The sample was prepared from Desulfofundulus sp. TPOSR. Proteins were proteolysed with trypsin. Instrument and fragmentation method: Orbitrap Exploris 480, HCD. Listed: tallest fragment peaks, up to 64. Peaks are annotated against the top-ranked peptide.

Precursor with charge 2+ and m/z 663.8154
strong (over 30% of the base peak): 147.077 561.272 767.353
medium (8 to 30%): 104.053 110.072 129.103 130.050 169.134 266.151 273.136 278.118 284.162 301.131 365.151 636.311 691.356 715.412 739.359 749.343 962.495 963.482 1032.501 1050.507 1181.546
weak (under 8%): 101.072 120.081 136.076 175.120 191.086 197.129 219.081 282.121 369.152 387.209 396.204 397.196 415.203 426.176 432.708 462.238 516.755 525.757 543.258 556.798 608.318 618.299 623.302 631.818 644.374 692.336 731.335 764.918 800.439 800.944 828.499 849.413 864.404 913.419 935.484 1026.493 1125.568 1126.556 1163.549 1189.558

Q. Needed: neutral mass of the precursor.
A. From (m/z − 1.00728) × 2 we get 1325.616 Da.

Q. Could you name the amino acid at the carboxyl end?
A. R (arginine).

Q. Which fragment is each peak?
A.
ion	m/z
y1	175.12
y7	913.42
y8	1026.49
y9	1189.56
b2	301.13
y7-64	849.41
y8-64	962.50
y9-64	1125.57
b3-18	396.20
a2	273.14
parent-64^2	631.82
imm. M	104.05
imm. H	110.07
imm. F	120.08
imm. Y	136.08

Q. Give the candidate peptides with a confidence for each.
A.
1. HYLFDEM(ox)LSR (confidence 0.99)

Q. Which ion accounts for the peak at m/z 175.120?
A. The peak at m/z 175.120 is assigned to y1, which represents the last residue (R), charge 1+.

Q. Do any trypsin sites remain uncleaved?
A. It has none.